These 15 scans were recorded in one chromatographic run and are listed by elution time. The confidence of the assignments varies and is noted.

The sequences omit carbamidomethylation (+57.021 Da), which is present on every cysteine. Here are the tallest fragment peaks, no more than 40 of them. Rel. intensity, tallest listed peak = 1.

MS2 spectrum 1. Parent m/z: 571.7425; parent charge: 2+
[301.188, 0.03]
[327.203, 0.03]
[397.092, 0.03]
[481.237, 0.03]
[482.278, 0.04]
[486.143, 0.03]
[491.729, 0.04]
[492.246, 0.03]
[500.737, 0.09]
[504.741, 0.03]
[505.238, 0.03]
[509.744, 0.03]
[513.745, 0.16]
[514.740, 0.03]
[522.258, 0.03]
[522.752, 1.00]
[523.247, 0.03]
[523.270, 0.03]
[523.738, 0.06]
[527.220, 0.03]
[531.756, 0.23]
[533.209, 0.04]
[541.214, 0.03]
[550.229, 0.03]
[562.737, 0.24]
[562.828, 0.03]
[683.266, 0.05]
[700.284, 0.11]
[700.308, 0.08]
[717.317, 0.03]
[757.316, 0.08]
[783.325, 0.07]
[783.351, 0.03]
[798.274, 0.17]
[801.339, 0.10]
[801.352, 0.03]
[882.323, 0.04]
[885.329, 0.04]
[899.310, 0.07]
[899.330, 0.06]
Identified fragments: 327.203 = y3-H2O | 522.752 = parent-H3PO4++ | 562.737 = parent-H2O++ | 700.284 = b6-H3PO4 | 700.308 = y6-H2O | 798.274 = b6 | 801.339 = b7-H3PO4 | 885.329 = y7 | 899.310 = b7
Ranking:
#1 RTS[Phospho]EEDTPK (75%)
#2 RT[Phospho]SEEDTPK (10%)

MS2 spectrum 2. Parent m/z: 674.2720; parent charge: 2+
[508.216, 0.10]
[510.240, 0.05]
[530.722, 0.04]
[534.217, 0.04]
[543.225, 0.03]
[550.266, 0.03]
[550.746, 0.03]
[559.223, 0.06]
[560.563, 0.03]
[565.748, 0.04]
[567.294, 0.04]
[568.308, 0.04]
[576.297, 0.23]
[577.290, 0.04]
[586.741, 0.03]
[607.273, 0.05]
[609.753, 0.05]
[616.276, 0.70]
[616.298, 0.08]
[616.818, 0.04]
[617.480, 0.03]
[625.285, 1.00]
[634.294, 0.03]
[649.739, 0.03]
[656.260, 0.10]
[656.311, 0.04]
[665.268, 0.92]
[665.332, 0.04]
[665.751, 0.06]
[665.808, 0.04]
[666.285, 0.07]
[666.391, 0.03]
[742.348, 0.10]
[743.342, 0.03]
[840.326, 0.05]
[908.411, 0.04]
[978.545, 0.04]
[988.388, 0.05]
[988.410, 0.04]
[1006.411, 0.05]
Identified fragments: 508.216 = y4 | 510.240 = y9-H3PO4++ | 530.722 = y8++ | 559.223 = y9++ | 609.753 = y10++ | 625.285 = parent-H3PO4++ | 656.311 = b6-NH3 | 665.268 = parent-H2O++ | 665.751 = parent-NH3++ | 742.348 = b7-H3PO4 | 840.326 = b7 | 1006.411 = b9-H3PO4
Ranking:
#1 ETGQTRS[Phospho]PS[Phospho]PK (75%)
#2 ETGQT[Phospho]RSPS[Phospho]PK (20%)

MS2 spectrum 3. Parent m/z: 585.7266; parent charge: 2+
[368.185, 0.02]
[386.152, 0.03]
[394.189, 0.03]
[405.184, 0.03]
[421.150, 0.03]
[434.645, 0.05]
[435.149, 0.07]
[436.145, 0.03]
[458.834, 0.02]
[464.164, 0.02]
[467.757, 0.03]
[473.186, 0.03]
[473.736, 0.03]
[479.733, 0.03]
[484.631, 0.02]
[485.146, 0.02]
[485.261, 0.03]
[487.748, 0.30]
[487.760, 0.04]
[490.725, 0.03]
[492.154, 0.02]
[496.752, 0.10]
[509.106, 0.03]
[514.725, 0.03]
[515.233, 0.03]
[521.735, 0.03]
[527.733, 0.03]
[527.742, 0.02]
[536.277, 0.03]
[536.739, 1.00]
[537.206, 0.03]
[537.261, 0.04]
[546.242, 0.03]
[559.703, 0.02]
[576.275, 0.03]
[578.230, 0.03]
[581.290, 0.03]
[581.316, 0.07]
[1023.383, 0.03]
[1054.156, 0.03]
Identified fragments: none
Ranking: unidentified

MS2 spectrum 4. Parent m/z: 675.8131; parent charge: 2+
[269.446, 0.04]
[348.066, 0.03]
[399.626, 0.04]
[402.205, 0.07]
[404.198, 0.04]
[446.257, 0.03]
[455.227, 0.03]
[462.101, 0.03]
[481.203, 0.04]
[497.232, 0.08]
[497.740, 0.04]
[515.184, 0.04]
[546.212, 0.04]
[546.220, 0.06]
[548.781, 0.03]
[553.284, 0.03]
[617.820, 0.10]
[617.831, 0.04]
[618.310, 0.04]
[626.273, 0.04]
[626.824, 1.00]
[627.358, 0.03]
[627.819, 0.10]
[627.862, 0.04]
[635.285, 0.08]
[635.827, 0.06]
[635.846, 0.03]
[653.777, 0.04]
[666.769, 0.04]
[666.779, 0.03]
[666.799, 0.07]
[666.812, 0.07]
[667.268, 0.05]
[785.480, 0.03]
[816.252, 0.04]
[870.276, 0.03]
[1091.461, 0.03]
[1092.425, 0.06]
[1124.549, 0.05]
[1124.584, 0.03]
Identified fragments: 402.205 = b4 | 404.198 = b8-H3PO4++ | 446.257 = y4 | 497.232 = b10-H3PO4++ | 546.220 = b10++ | 548.781 = y11-H3PO4++ | 626.824 = parent-H3PO4++ | 666.812 = parent-H2O++
Ranking:
#1 RSASAS[Phospho]HQADIK (75%)
#2 RSAS[Phospho]ASHQADIK (5%)
#3 RS[Phospho]ASASHQADIK (5%)

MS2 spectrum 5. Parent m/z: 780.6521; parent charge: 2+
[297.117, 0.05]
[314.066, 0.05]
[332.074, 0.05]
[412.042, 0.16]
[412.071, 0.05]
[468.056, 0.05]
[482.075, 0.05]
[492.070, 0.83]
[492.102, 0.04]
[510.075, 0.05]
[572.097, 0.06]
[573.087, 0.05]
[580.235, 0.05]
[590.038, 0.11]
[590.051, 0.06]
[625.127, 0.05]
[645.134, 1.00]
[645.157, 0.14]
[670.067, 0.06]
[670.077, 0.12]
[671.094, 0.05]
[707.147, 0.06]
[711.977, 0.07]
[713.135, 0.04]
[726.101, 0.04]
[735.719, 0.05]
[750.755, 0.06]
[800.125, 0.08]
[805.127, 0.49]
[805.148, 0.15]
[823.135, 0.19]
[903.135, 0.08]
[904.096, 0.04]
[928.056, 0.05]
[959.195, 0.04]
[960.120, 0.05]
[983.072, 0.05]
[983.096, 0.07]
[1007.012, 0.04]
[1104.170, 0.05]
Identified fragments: none
Ranking: not identified

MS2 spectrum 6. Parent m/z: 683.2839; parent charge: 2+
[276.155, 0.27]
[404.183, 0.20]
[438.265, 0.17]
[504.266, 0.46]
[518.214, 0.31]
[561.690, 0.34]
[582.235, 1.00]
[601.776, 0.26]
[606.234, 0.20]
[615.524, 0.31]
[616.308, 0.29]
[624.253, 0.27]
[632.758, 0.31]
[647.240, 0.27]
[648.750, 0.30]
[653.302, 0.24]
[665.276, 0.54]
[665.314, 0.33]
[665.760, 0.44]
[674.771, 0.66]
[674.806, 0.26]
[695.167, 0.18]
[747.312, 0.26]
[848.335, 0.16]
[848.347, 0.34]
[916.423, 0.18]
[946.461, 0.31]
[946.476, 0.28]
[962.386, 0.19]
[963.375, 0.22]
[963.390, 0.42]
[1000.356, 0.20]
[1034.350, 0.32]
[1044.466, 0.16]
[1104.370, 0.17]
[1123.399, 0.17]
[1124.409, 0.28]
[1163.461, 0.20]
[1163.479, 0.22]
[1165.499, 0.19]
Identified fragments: 276.155 = y2 | 504.266 = y4 | 582.235 = y9++ | 632.758 = y10++ | 674.771 = parent-NH3++ | 848.347 = y6 | 962.386 = y7 | 1163.461 = y9
Ranking:
#1 TTSNNTY[Phospho]EVEK (95%)
Elemental formula: C53H85N14O26P; Intensity explained: 29%; Cleavages seen: 6 of 10

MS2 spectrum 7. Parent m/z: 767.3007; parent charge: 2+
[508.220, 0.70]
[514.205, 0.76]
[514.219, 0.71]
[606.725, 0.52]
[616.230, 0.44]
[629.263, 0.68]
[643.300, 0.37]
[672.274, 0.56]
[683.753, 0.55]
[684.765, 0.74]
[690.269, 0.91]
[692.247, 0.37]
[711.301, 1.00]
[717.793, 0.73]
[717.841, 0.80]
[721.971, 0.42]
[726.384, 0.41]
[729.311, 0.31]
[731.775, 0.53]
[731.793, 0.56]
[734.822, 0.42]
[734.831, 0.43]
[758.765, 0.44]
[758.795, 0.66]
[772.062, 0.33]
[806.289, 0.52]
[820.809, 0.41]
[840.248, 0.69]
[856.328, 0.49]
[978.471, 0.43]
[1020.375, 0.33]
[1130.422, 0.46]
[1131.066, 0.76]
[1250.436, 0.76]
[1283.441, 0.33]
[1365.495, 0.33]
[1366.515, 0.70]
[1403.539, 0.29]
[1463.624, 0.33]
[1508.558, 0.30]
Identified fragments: 514.219 = b5 | 690.269 = y4 | 711.301 = b7-H2O | 729.311 = b7 | 731.775 = y11++ | 758.795 = parent-NH3++ | 1020.375 = y7 | 1250.436 = b10 | 1365.495 = y10
Ranking:
#1 APSEESQDY[Phospho]YHK (65%)
#2 APSEESQDYY[Phospho]HK (35%)

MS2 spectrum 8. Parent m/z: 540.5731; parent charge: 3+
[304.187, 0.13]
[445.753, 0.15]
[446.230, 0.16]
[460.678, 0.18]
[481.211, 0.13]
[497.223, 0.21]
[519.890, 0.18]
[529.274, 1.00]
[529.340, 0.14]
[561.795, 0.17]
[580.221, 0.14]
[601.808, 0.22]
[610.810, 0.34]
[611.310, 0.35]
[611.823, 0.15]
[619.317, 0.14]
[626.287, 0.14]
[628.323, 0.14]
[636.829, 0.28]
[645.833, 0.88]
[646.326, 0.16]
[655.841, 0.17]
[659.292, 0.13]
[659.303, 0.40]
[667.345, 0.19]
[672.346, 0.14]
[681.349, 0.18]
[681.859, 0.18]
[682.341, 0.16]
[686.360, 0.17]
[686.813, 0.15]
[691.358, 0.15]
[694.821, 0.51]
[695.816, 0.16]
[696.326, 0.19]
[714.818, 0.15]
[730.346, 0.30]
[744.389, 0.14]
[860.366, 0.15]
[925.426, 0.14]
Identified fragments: 497.223 = b10-H3PO4++ | 529.274 = y4 | 561.795 = y10-H3PO4++ | 645.833 = y12-H3PO4++ | 659.303 = y11++ | 681.349 = y13-H3PO4++ | 694.821 = y12++ | 730.346 = y13++
Ranking:
#1 CAAPRPPSSS[Phospho]PEQR (70%)
#2 CAAPRPPSS[Phospho]SPEQR (15%)
#3 CAAPRPPS[Phospho]SSPEQR (5%)

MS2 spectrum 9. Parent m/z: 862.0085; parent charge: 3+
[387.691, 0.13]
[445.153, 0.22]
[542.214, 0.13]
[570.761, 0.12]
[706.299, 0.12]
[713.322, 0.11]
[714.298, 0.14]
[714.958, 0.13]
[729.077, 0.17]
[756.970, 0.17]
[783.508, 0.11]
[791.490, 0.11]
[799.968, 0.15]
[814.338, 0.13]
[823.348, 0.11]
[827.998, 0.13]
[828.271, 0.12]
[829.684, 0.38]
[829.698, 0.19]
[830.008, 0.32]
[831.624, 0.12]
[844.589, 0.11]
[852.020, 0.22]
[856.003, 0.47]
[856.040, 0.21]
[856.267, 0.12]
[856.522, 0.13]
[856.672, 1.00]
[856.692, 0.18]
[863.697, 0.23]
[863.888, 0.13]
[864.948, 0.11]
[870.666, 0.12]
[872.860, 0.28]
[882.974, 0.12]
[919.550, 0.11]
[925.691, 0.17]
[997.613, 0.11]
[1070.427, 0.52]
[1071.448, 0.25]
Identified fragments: 445.153 = b4 | 542.214 = b5 | 756.970 = y18+++ | 856.003 = parent-H2O+++ | 872.860 = y14-H3PO4++ | 1070.427 = y17++
Ranking:
#1 EGEEPTVY[Phospho]SDEEEPKDES[Phospho]ARK (40%)
#2 EGEEPTVY[Phospho]S[Phospho]DEEEPKDESARK (10%)
#3 EGEEPTVYS[Phospho]DEEEPKDES[Phospho]ARK (10%)

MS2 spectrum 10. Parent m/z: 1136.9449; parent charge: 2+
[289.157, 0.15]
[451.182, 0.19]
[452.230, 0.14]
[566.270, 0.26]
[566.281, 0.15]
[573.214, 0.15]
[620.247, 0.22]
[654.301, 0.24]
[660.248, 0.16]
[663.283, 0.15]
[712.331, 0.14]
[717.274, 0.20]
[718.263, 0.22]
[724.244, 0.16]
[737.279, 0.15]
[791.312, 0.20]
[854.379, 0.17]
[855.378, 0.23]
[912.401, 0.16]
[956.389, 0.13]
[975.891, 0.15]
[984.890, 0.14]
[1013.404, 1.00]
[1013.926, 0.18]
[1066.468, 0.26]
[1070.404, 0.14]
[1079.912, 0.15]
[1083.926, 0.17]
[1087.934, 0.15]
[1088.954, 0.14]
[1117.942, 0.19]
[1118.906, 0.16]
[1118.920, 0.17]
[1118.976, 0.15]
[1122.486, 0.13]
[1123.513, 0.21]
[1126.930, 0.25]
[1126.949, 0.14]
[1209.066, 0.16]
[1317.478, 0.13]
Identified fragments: 289.157 = y3 | 566.270 = y6 | 717.274 = b15++
Ranking:
#1 SPDAYSGGHDSSGQSNCYGGGGR (40%)

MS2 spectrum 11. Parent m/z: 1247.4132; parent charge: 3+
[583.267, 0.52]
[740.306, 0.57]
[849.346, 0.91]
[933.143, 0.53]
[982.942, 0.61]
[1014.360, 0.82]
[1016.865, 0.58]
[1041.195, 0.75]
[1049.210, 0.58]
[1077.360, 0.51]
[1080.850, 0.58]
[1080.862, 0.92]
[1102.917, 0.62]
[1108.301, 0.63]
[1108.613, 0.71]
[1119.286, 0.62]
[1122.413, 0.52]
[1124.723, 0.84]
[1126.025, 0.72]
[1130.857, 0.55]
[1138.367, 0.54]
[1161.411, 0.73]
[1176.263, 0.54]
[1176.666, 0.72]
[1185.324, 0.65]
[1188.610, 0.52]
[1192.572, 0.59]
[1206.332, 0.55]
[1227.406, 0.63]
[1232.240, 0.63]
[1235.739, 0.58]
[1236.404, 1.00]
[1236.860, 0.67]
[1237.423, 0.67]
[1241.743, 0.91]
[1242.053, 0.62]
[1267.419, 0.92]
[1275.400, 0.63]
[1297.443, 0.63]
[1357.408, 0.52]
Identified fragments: none
Ranking: unknown

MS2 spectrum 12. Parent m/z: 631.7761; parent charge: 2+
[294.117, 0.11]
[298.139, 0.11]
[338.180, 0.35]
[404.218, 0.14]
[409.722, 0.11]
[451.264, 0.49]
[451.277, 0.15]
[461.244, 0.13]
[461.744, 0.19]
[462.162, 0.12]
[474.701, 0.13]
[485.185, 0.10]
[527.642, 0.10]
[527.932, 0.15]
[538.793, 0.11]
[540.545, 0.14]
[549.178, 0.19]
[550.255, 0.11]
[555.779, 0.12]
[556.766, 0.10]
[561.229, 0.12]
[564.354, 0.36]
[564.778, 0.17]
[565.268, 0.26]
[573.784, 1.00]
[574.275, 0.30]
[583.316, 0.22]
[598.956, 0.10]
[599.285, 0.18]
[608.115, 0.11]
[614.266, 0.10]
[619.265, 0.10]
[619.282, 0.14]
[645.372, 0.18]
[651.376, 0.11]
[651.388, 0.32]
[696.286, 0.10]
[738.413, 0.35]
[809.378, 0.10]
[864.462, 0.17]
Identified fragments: 338.180 = y2 | 404.218 = y7-H3PO4++ | 451.264 = y3 | 461.244 = y9-H3PO4++ | 564.354 = y4 | 651.388 = y5 | 738.413 = y6 | 864.462 = y8-H3PO4
Ranking:
#1 ENGGS[Phospho]SSILYR (98%)
Elemental formula: C49H80N15O22P; Intensity explained: 30%; Cleavages seen: 5 of 10

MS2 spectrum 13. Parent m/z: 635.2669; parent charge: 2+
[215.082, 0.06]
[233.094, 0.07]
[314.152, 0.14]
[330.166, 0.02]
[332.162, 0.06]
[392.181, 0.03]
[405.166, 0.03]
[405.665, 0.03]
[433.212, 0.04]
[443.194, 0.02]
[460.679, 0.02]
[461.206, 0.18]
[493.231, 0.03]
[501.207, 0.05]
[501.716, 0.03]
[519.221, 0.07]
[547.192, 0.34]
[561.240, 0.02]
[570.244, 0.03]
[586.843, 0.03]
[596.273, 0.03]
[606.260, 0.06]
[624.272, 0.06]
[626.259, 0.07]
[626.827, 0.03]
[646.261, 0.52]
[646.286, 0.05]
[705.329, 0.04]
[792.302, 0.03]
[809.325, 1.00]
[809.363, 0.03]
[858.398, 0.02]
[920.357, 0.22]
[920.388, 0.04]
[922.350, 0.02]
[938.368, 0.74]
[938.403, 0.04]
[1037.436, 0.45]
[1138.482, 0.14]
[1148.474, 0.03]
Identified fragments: 215.082 = b2-H2O | 233.094 = b2 | 314.152 = b3-H2O | 330.166 = int(TVE) | 332.162 = b3 | 392.181 = int(VEY) | 405.166 = y5++ | 433.212 = a4 | 443.194 = b4-H2O | 460.679 = y6-H2O++ | 461.206 = b4 | 493.231 = int(TVEY) | 519.221 = y7++ | 547.192 = y3 | 596.273 = a5 | 606.260 = b5-H2O | 624.272 = b5 | 626.259 = parent-H2O++ | 646.261 = y4 | 705.329 = b6-H2O | 792.302 = y5-NH3 | 809.325 = y5 | 920.357 = y6-H2O | 938.368 = y6 | 1037.436 = y7 | 1138.482 = y8
Ranking:
#1 MTVEYVY[Phospho]ER (99%)
Elemental formula: C53H81N12O20PS; Intensity explained: 91%; Cleavages seen: 6 of 8

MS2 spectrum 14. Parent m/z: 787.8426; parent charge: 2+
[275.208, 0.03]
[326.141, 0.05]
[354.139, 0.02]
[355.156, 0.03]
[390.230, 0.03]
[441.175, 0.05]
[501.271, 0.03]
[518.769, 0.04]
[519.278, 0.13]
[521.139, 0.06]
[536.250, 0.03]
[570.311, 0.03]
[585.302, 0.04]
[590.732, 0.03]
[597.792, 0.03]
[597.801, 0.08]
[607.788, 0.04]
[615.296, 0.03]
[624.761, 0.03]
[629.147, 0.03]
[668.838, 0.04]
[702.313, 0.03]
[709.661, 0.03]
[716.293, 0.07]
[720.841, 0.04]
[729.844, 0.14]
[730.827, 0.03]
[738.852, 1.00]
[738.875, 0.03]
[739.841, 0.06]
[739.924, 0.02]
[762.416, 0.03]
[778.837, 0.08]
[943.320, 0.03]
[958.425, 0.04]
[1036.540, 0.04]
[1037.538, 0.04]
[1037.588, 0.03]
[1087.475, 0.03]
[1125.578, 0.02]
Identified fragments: none
Ranking: unknown

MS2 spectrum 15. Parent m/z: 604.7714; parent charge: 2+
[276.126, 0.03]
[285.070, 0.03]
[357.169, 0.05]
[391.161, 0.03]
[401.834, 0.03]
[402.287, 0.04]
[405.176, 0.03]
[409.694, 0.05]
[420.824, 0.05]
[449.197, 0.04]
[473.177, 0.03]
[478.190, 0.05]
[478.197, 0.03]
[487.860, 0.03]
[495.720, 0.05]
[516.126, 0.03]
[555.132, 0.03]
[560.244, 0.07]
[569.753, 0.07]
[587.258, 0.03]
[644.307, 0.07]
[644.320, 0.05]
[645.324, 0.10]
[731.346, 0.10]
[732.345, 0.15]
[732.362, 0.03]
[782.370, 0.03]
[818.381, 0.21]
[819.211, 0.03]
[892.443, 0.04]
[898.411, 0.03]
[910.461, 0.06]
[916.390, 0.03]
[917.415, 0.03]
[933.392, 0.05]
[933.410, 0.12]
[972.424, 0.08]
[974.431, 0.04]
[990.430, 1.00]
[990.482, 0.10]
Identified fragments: 357.169 = y5-H2O++ | 391.161 = b4 | 409.694 = y6++ | 478.190 = b5 | 495.720 = y8++ | 560.244 = y9-H2O++ | 644.320 = y4 | 731.346 = y5 | 818.381 = y6 | 916.390 = y7-NH3 | 933.410 = y7 | 972.424 = y8-H2O | 990.430 = y8
Ranking:
#1 AFGDSSY[Phospho]LLR (99%)
Elemental formula: C51H78N13O19P; Intensity explained: 60%; Cleavages seen: 5 of 9

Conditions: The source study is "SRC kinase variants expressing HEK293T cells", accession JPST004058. Taxonomy: Homo sapiens. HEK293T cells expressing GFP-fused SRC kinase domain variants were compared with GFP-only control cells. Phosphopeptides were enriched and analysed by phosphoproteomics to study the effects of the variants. Conditions of this sample: strain: HEK293T; material: cell lysate; extract: TiO2 phosphopeptide enrichment. Protein cleavage by trypsin.